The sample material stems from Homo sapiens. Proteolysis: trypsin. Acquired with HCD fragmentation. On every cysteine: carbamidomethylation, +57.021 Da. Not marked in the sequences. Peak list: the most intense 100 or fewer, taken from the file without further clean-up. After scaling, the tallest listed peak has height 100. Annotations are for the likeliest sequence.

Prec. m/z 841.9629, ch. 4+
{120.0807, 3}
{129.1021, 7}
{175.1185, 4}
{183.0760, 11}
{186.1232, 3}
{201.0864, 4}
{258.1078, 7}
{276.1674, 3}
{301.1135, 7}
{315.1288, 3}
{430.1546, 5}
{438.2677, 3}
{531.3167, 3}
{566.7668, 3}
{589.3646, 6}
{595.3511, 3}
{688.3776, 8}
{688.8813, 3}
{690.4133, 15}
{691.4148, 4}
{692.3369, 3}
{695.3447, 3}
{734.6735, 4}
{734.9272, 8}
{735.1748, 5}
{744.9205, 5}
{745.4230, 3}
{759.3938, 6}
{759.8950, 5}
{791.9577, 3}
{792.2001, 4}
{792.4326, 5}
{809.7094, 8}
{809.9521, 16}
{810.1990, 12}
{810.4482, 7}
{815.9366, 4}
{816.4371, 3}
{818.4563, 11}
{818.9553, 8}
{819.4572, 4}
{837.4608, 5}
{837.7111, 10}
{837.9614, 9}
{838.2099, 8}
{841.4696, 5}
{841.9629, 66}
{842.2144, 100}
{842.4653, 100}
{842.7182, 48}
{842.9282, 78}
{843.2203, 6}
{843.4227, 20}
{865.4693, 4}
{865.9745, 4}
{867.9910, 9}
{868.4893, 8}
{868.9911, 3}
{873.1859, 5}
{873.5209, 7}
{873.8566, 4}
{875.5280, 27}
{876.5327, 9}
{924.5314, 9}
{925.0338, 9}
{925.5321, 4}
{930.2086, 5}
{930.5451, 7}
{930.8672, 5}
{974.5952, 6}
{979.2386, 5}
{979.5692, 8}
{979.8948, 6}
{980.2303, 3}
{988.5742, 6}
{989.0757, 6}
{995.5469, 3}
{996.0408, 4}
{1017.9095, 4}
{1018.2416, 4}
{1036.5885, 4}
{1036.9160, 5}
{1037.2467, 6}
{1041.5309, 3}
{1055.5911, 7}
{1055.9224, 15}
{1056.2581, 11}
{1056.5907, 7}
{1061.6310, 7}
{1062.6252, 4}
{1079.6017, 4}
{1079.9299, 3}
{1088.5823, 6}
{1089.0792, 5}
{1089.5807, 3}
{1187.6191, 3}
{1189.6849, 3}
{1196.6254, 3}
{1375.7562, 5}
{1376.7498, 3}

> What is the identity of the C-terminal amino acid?
Arginine, symbol R.

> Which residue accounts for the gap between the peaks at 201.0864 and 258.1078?
A residue mass of 57.0215, that of glycine (G), matches the observed gap of 57.0214.

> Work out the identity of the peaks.
175.1185 -> y1 +R, 276.1674 -> y2 +T, 589.3646 -> y5 +SLI, 690.4133 -> y6 +T, 875.5280 -> y8 +GK, 438.2677 -> y8++, 974.5952 -> y9 +V, 1061.6310 -> y10 +S, 531.3167 -> y10++, 1189.6849 -> y11 +Q, 595.3511 -> y11++, 1375.7562 -> y13 +GE, 688.3776 -> y13++, 744.9205 -> y14++ +L, 818.4563 -> y15++ +F, 867.9910 -> y16++ +V, 924.5314 -> y17++ +L, 988.5742 -> y18++ +K, 873.1859 -> y23+++, 930.2086 -> y25+++ +GN, 979.2386 -> y26+++ +F, 1036.5885 -> y28+++ +GD, 1055.5911 -> y29+++ +G, 201.0864 -> b2 +[+42.0106]-SA, 258.1078 -> b3 +G, 315.1288 -> b4 +G, 430.1546 -> b5 +D, 695.3447 -> b13++, 759.3938 -> b14++ +K, 815.9366 -> b15++ +L, 865.4693 -> b16++ +V, 995.5469 -> b18++ +FL, 1088.5823 -> b20++ +GE, 186.1232 -> y3-H2O++, 809.9521 -> y15-NH3++, 183.0760 -> b2-H2O, 837.4608 -> precursor-H2O++++, 837.7111 -> precursor-NH3++++, 841.9629 -> precursor++++, 301.1135 -> internal-AGGD, 120.0807 -> imm. F, 688.8813 -> y13++ isotope, 691.4148 -> y6 isotope, 745.4230 -> y14++ isotope, 759.8950 -> b14++ isotope, 810.4482 -> y15-NH3++ isotope, 816.4371 -> b15++ isotope, 818.9553 -> y15++ isotope, 819.4572 -> y15++ 2nd isotope, 837.9614 -> precursor-NH3++++ isotope, 838.2099 -> precursor-NH3++++ 2nd isotope, 842.2144 -> precursor++++ isotope, 842.4653 -> precursor++++ 2nd isotope, 842.7182 -> precursor++++ 3rd isotope, 865.9745 -> b16++ isotope, 868.4893 -> y16++ isotope, 868.9911 -> y16++ 2nd isotope, 873.5209 -> y23+++ isotope, 873.8566 -> y23+++ 2nd isotope, 876.5327 -> y8 isotope, 925.0338 -> y17++ isotope, 925.5321 -> y17++ 2nd isotope, 930.5451 -> y25+++ isotope, 979.5692 -> y26+++ isotope, 979.8948 -> y26+++ 2nd isotope, 980.2303 -> y26+++ 3rd isotope, 989.0757 -> y18++ isotope, 996.0408 -> b18++ isotope, 1036.9160 -> y28+++ isotope, 1037.2467 -> y28+++ 2nd isotope, 1055.9224 -> y29+++ isotope, 1056.2581 -> y29+++ 2nd isotope, 1056.5907 -> y29+++ 3rd isotope, 1062.6252 -> y10 isotope, 1089.0792 -> b20++ isotope, 1089.5807 -> b20++ 2nd isotope, 1376.7498 -> y13 isotope

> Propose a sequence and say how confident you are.
[+42.0106]-SAGGDFGNPLRKFKLVFLGEQSVGKTSLITR, confident, 99%

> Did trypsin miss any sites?
Yes: after R11, K12, K14 and K25 (4 in all).

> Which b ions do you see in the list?
b2, b3, b4, b5, b13, b14, b15, b16, b18 and b20.

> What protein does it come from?
Ras-related protein Rab-6B (RAB6B, Q9NRW1), residues 2 to 32.